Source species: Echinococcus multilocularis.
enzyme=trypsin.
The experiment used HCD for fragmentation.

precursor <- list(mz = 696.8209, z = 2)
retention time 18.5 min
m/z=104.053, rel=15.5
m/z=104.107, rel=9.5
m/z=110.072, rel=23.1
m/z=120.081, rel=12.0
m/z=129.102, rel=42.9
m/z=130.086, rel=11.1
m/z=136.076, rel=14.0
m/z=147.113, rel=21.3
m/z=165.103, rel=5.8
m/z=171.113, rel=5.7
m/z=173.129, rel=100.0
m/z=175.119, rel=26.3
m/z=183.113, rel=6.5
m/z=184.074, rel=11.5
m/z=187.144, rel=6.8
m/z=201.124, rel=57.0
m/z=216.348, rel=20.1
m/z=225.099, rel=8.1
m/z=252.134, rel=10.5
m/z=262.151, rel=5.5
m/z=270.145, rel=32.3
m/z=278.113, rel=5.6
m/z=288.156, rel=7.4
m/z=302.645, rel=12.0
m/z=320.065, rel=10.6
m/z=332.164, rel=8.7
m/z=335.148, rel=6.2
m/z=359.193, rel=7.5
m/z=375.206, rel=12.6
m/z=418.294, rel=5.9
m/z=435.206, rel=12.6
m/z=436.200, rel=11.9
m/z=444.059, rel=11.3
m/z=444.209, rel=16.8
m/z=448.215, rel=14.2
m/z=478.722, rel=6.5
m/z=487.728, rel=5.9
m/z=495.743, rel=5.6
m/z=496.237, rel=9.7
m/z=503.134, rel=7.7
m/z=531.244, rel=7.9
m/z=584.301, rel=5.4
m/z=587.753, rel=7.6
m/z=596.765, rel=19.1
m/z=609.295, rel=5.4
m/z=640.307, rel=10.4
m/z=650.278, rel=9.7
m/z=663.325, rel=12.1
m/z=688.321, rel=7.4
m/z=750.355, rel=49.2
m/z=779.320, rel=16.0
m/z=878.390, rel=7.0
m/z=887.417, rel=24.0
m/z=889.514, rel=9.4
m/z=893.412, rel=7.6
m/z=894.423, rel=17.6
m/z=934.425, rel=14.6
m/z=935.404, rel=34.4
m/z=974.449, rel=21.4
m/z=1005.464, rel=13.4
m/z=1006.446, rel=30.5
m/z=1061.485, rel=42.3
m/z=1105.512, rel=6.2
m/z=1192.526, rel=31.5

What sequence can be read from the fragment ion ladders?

Charge 2+ and m/z 696.8209 put the neutral mass of the precursor at 1391.627 Da.

The y series is read from the C-terminus and starts from water plus a proton (19.018):
y1 175.119: +156.101 = R
y2 335.148: +160.029 = C(+57.02)
y3 436.200: +101.052 = T
y5 663.325: +227.125 = perhaps A + R, or L/I + N, or Q + V (order unknown)
y6 750.355: +87.030 = S
y7 887.417: +137.062 = H
y8 974.449: +87.032 = S
y9 1061.485: +87.036 = S
y10 1192.526: +131.041 = M
How far from the last y ion to MH+? 200.11 = perhaps L/I + S, or T + V (order unknown)

b ladder, starting at 1.007 for a proton, read from the N-terminus:
b2 201.124: +200.117 = perhaps L/I + S, or T + V (order unknown)
b3 332.164: +131.040 = M

So far the sequence reads {200.117}MSSHS{227.125}TC(cam)R, with masses in place of the unread parts.

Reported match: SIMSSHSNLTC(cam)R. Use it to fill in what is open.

The gap of 200.117 is SI, calculated 200.116.
The gap of 227.125 is NL, calculated 227.127.
Calculated mass 1391.629 Da; observed 1391.627 Da.

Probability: 0.99
Matched peaks: {"imm. M": 104.053, "imm. H": 110.072, "a2": 173.129, "y1": 175.119, "b2-18": 183.113, "b2": 201.124, "int SH": 225.099, "b3": 332.164, "y2": 335.148, "y7-18^2+": 435.206, "y3": 436.200, "y7^2+": 444.209, "y8-18^2+": 478.722, "y8^2+": 487.728, "y9^2+": 531.244, "y10-18^2+": 587.753, "y10^2+": 596.765, "y5": 663.325, "y6": 750.355, "y7": 887.417, "y8": 974.449, "y9": 1061.485, "y10": 1192.526}